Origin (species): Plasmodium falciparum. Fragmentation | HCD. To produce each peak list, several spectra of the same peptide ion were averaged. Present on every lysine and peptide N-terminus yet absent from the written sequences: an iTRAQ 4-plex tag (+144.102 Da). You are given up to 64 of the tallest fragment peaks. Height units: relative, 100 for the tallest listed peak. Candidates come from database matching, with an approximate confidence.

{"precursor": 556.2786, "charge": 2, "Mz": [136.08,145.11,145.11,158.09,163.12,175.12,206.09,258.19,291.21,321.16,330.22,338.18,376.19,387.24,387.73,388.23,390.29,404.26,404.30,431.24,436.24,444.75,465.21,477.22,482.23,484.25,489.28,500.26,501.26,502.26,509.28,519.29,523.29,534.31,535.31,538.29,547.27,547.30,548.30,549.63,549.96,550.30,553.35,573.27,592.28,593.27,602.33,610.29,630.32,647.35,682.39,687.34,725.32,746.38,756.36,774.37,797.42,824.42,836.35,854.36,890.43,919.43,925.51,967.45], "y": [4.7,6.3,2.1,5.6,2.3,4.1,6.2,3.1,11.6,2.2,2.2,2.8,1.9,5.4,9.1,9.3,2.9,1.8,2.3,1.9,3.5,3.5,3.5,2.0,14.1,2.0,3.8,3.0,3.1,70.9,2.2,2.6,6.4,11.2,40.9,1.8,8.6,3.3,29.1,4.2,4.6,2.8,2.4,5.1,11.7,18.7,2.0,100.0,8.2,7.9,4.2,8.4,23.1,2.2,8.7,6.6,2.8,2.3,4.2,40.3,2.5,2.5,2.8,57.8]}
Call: LEDQGSYR (prob. 99%)
Mods: only the fixed ones | Molecular formula: C44[13C]3H74N13[15N]O17 | Monoisotopic mass: 1110.5427 Da | Order not shown by the fragments: none
Marked peaks: 610.29: y5, 502.26: b3, 854.36: y7, 725.32: y6, 593.27: y5-NH3, 482.23: y4, 592.28: y5-H2O, 756.36: b6-H2O, 547.27: parent-H2O++, 687.34: b5, 630.32: b4, 774.37: b6, 145.11: tag ion, 158.09: y1-NH3, 387.24: b2, 136.08: imm Y, 836.35: y7-H2O, 175.12: y1, 465.21: y4-NH3, 258.19: b1, 338.18: y2, 919.43: b7-H2O, 321.16: y2-NH3, 746.38: a6, 484.25: b3-H2O, 602.33: a4